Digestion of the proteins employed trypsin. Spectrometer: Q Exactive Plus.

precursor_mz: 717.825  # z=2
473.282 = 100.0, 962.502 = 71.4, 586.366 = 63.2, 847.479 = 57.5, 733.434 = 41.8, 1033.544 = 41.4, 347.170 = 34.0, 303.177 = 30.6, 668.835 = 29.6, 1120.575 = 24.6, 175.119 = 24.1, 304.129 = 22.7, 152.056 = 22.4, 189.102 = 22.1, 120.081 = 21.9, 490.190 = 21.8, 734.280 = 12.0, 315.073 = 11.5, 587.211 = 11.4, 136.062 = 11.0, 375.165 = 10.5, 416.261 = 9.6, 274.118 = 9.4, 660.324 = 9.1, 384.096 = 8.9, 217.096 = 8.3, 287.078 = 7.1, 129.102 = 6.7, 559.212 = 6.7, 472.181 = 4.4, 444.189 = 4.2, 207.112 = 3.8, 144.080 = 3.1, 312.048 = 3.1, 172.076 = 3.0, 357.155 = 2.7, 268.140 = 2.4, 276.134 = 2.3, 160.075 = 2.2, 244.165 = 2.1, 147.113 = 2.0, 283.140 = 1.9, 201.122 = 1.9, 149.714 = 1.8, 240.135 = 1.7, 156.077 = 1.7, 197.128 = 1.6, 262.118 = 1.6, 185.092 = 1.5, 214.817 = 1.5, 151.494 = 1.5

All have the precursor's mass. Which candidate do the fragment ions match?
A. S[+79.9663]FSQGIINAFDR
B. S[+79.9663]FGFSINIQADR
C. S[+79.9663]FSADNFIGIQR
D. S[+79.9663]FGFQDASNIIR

C.

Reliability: 99%
Peak annotations:
- 175.119: y1
- 303.177: y2
- 416.261: y3
- 473.282: y4
- 586.366: y5
- 733.434: y6
- 847.479: y7
- 962.502: y8
- 1033.544: y9
- 1120.575: y10
- 315.073: b2
- 217.096: b2-H3PO4
- 304.129: b3-H3PO4
- 384.096: b3-H2O
- 375.165: b4-H3PO4
- 490.190: b5-H3PO4
- 287.078: a2
- 668.835: precursor-H3PO4++
- 262.118: internal NF
- 120.081: immonium F